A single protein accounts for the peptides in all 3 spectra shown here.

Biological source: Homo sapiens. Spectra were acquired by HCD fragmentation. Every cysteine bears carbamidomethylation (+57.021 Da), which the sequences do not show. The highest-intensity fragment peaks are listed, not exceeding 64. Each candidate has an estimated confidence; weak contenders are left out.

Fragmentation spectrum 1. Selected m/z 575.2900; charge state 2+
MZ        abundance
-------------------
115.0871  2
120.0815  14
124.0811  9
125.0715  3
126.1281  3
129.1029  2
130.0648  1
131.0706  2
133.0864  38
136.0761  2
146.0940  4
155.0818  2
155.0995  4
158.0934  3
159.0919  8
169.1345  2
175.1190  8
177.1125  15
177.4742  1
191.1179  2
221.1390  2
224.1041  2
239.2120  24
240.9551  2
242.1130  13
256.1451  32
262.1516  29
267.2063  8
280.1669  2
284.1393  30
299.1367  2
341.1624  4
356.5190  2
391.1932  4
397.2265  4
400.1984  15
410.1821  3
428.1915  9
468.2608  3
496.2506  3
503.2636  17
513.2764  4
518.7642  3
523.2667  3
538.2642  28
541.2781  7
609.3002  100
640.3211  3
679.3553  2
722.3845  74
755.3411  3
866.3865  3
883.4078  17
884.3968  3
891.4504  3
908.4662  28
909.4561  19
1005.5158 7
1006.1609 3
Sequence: SGPWLAFESR (confidence 0.99)
Fragment annotation: 609.3002 is y5 | 722.3845 is y6 | 256.1451 is int PW-CO | 284.1393 is int PW | 262.1516 is y2 | 538.2642 is y4 | 908.4662 is y7 | 503.2636 is y8++ | 400.1984 is a4 | 120.0815 is F immonium | 242.1130 is b3 | 428.1915 is b4 | 175.1190 is y1 | 159.0919 is W immonium | 1005.5158 is y8 | 541.2781 is b5 | 341.1624 is int GPW | 397.2265 is int PWL | 391.1932 is y3 | 468.2608 is int PWLA | 523.2667 is b5-H2O | 158.0934 is y1-NH3 | 410.1821 is b4-H2O | 224.1041 is b3-H2O | 155.0818 is int GP

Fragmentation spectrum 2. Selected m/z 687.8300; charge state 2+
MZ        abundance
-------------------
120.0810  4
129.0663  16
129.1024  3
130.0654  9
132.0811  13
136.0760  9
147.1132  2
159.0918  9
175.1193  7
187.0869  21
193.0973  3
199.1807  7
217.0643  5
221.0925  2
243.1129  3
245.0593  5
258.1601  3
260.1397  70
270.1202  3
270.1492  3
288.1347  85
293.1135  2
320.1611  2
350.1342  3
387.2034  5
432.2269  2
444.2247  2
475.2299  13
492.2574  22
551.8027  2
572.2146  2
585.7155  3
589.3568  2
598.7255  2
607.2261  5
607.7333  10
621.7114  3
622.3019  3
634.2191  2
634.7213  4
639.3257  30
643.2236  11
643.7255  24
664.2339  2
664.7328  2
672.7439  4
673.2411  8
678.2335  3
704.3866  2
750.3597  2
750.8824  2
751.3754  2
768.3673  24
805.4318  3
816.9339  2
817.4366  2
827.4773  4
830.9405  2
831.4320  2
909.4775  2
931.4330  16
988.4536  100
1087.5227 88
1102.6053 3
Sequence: TWVGYEFPGYR (confidence 0.99)
Fragment annotation: 988.4536 is y8 | 1087.5227 is y9 | 288.1347 is b2 | 260.1397 is a2 | 639.3257 is y5 | 768.3673 is y6 | 492.2574 is y4 | 931.4330 is y7 | 475.2299 is y4-NH3 | 159.0918 is W immonium | 136.0760 is Y immonium | 175.1193 is y1 | 387.2034 is b3 | 120.0810 is F immonium | 622.3019 is y5-NH3 | 350.1342 is int GYE | 193.0973 is int GY-CO | 293.1135 is int YE | 320.1611 is int VGY | 221.0925 is int GY | 750.3597 is y6-H2O | 444.2247 is b4

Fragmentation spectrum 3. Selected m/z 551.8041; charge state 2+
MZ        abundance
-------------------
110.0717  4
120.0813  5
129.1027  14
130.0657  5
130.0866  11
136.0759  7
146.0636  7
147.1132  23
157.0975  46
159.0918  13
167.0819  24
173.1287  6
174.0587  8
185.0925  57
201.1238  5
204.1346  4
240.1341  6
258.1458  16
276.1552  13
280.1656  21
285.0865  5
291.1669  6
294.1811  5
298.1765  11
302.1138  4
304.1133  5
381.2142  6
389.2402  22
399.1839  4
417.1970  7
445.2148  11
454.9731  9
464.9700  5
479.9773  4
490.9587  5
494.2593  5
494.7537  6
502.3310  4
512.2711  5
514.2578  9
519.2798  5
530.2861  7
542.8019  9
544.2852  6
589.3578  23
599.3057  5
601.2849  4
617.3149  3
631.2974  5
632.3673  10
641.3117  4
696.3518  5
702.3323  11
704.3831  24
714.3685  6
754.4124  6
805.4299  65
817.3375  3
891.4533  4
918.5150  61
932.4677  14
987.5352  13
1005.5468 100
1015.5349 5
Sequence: PSLTDSLLEK (confidence 0.99)
Fragment annotation: 1005.5468 is y9 | 805.4299 is y7 | 918.5150 is y8 | 185.0925 is b2 | 157.0975 is a2 | 167.0819 is b2-H2O | 704.3831 is y6 | 147.1132 is y1 | 589.3578 is y5 | 389.2402 is y3 | 280.1656 is b3-H2O | 258.1458 is y2-H2O | 129.1027 is y1-H2O | 276.1552 is y2 | 987.5352 is y9-H2O | 298.1765 is b3 | 130.0866 is y1-NH3 | 542.8019 is precursor-H2O++ | 417.1970 is int SLTD | 381.2142 is b4-H2O | 173.1287 is int SL-CO | 714.3685 is b7 | 201.1238 is int SL | 696.3518 is b7-H2O | 304.1133 is int TDS | 601.2849 is b6

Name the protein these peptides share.
Beta-crystallin B3 (CRYBB3, P26998).

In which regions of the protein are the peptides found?
PSLTDSLLEK (46-55), SGPWLAFESR (63-72), TWVGYEFPGYR (157-167).

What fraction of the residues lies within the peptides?
Together they cover 31 out of 211 residues (15%).